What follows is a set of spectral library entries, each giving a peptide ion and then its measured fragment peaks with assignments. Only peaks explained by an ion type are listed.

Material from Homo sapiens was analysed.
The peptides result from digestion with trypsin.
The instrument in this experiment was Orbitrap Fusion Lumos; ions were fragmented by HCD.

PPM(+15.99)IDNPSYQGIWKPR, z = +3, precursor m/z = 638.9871
	{136.076, 100} imm Y
	{159.092, 20} imm W
	{175.119, 40} y1+
	{272.172, 39} y2+
	{434.247, 14} y7-NH3++
	{586.348, 53} y4+
	{606.640, 24} y15+++
	{616.333, 20} y10++
	{620.307, 32} b6-CH4SO+
	{632.992, 17} precursor-H2O+++
	{633.322, 28} precursor-NH3+++
	{684.301, 51} b6+
	{756.453, 64} y6+
	{787.407, 15} y13++
	{850.374, 31} b8-H2O+
	{868.399, 22} b8+
	{884.511, 38} y7+
	{1047.579, 28} y8+
Probability correct: 99%